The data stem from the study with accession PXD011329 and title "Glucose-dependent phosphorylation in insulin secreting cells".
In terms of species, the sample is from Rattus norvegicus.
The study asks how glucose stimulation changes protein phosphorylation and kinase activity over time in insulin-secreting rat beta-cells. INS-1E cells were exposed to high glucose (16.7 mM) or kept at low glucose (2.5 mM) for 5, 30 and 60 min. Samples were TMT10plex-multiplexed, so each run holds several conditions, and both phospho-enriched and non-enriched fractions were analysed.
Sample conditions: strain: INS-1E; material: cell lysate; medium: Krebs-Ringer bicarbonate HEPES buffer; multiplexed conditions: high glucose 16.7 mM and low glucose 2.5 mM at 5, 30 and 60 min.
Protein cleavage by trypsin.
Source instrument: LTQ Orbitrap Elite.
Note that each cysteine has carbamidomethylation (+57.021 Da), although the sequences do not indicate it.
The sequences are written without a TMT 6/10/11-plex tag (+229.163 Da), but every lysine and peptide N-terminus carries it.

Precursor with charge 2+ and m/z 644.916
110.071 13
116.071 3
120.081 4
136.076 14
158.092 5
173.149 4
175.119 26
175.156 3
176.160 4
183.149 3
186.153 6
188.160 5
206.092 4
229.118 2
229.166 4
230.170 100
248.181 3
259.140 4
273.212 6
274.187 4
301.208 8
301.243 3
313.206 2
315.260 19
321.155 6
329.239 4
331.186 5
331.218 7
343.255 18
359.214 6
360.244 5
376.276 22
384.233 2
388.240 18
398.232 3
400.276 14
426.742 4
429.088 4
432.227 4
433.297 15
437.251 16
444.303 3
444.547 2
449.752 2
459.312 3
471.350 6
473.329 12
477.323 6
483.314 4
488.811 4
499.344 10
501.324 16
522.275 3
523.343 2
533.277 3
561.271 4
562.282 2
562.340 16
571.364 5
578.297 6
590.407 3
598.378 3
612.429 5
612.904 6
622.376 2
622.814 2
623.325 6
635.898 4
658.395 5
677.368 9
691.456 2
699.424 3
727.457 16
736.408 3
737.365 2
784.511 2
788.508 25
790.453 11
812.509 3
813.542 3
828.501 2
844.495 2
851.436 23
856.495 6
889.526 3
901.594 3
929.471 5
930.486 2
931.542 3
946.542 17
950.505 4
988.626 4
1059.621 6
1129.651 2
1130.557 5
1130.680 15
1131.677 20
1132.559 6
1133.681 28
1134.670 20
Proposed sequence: ASLPTLTK
Conf.: 99%
PTMs: only the fixed ones
Share of listed intensity explained: 31%
Cleavages seen: 7 of 7
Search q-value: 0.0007
From protein: Polyhomeotic-like 2 (Drosophila) (Phc2, A6ISF6)
Residues: 695-702
Protein's organism: Rattus norvegicus
Stretches of unproven order: none
Interpreted peaks: 376.276 = y1+ +K; 477.323 = y2+ +T; 590.407 = y3+ +L; 691.456 = y4+ +T; 788.508 = y5+ +P; 901.594 = y6+ +L; 988.626 = y7+ +S; 301.208 = b1+ +A; 388.240 = b2+ +S; 501.324 = b3+ +L; 598.378 = b4+ +P; 699.424 = b5+ +T; 812.509 = b6+ +L; 459.312 = y2-H2O+; 483.314 = b3-H2O+; 273.212 = a1+; 360.244 = a2+; 473.329 = a3+; 784.511 = a6+; 230.170 = whole tag